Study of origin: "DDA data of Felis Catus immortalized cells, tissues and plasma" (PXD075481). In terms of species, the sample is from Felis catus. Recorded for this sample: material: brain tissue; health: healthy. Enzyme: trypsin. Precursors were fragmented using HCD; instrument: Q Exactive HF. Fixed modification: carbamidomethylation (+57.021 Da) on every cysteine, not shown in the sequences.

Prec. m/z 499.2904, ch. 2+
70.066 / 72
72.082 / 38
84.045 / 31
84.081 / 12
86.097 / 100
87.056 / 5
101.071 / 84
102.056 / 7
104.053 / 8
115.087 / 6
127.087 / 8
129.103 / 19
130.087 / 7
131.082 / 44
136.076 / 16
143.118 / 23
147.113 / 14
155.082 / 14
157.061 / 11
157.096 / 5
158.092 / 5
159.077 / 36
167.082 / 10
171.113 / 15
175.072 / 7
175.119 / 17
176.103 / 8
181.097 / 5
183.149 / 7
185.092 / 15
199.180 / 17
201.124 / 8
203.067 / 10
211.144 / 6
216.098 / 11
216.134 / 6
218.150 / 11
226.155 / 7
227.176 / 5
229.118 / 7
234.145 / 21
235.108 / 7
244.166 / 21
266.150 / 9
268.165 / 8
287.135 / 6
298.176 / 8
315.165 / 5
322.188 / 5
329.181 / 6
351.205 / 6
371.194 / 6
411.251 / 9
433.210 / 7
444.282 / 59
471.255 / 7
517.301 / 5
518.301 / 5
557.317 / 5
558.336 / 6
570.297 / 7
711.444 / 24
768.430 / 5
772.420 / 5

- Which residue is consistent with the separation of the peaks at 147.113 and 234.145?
  A gap of 87.032 fits serine (S), residue mass 87.032.

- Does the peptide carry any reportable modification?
  No, nothing to report.

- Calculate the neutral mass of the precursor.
  The neutral mass is 996.566 Da, from (m/z − 1.00728) × 2.

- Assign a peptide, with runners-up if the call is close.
  SAQPGIPLSK
Conf.: 99%
Next best: n/a

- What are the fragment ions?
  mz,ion
147.113,y1
234.145,y2
444.282,y4
711.444,y7
159.077,b2
287.135,b3
129.103,y1-H2O
130.087,y1-NH3
216.134,y2-H2O
411.251,y8-H2O 2+
131.082,a2
127.087,int. PG-CO
143.118,int. GI-CO
155.082,int. PG
171.113,int. GI
183.149,int. IP-CO
201.124,int. LS
211.144,int. IP
268.165,int. PGI
298.176,int. PLS
70.066,imm. P
84.045,imm. Q-NH3
84.081,imm. K-NH3
86.097,imm. L/I
101.071,imm. Q